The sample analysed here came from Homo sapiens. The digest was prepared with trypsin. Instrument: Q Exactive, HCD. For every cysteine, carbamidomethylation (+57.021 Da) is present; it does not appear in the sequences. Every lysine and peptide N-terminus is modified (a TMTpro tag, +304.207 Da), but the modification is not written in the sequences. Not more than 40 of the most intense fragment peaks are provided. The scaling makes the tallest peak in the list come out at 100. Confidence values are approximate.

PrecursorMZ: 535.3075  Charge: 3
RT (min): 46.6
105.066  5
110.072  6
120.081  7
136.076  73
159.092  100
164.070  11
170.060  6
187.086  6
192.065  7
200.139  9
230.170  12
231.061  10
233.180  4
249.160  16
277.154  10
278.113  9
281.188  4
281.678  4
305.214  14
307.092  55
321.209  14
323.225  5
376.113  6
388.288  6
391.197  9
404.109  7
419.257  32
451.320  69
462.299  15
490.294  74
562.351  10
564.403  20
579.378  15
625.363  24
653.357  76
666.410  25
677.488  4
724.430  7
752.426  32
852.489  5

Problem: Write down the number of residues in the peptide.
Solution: 8 residues long.

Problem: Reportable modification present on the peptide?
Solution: None.

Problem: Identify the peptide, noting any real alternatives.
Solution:
1. NAYVWSQK, confident

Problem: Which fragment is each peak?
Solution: {"y1": 451.320, "y2": 579.378, "y3": 666.410, "y4": 852.489, "b1": 419.257, "b2": 490.294, "b3": 653.357, "b4": 752.426, "y2-NH3": 562.351, "y2-NH3++": 281.678, "a2": 462.299, "a3": 625.363, "a4": 724.430, "Y immonium": 136.076, "W immonium": 159.092, "tag ion": 305.214}

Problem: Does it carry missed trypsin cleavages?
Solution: Zero.

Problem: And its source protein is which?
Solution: Actin-related protein 2/3 complex subunit 1A (ARPC1A, Q92747), residues 75 to 82.

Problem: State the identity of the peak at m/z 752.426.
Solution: Ion b4 is the peak at m/z 752.426: the first 4 residues (NAYV), charge 1+.

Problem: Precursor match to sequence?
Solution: Since the calculated m/z is 535.3078, the error works out to -0.5 ppm.